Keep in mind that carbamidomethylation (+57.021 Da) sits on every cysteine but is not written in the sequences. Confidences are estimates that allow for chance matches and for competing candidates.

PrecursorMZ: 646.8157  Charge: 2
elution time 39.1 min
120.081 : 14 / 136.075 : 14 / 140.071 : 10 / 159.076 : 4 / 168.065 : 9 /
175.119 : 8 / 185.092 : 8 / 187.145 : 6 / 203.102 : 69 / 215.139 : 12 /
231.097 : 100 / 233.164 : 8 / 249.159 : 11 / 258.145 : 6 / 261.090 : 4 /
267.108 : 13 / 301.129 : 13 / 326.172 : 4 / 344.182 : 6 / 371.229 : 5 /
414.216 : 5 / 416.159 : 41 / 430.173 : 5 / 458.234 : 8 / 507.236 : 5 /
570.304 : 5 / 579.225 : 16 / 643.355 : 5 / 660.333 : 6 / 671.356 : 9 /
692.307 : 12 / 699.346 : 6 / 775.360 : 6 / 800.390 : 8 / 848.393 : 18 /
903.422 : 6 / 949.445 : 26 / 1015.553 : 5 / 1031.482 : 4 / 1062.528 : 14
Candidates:
  TEITGVLYHEM	99%
Modified residues: none | Molecular formula: C57H89N13O19S | Calculated mass: 1291.6118 Da | Backbone bonds with an ion: 6 of 10 | Peptide ends: one end was not made by the enzyme | Residues the ladder does not order: T1-E2, G5-V6, H9-M11
What each peak is:
* 136.08 = immonium Y
* 159.08 = TG internal
* 187.15 = IT-CO internal
* 203.10 = a2
* 215.14 = IT internal
* 231.10 = b2
* 258.15 = TGV internal
* 261.09 = y2-H2O
* 267.11 = HE internal
* 301.13 = YH internal
* 326.17 = b3-H2O
* 344.18 = b3
* 371.23 = ITGV internal
* 414.22 = LYH internal
* 416.16 = y3
* 430.17 = YHE internal
* 579.23 = y4
* 692.31 = y5
* 848.39 = y7
* 949.45 = y8
* 1062.53 = y9

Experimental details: Species: Olea europaea subsp. europaea. The sample: strain: cultivar Galega vulgar, embryogenic line; material: conditioned culture medium (secretome). Proteolysis: trypsin. What were the spectra measured on? Orbitrap Exploris 240.